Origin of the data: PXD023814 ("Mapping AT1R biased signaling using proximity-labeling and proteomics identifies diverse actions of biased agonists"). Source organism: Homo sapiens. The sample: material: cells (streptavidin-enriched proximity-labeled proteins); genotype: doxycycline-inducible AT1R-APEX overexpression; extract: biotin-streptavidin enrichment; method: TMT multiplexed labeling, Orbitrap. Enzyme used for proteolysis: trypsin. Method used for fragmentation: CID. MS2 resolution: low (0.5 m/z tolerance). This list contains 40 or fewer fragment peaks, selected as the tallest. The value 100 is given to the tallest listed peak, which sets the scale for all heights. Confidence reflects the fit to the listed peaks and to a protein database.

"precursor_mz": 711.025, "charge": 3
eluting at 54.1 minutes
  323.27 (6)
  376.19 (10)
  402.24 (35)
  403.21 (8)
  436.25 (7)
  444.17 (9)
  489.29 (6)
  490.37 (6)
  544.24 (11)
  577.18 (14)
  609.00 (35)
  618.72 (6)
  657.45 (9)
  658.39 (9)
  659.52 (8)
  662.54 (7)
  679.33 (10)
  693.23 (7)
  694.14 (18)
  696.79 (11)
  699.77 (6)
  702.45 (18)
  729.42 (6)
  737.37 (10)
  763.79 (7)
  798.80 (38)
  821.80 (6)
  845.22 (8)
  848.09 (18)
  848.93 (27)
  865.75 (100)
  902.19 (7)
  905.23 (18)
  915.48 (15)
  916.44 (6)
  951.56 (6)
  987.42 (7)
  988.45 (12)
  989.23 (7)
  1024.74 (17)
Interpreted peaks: 402.24 y(4), 609.00 y(11)²⁺, 737.37 y(14)²⁺, 902.19 y(17)²⁺, 444.17 b(2), 658.39 b(4), 729.42 b(5), 915.48 b(7), 577.18 b(9)²⁺, 694.14 b(11)²⁺, 865.75 b(14)²⁺, 657.45 y(12)-H2O²⁺, 798.80 b(13)-H2O²⁺, 403.21 y(4) M+1, 916.44 b(7) M+1
Leading candidate: [+229.1629]-VDTIAADESFSQVDLGGR plus a sodium ion in place of a proton (+21.982 Da), site not determined
Est. probability: 40%
Not ruled out: anything else, probability 60%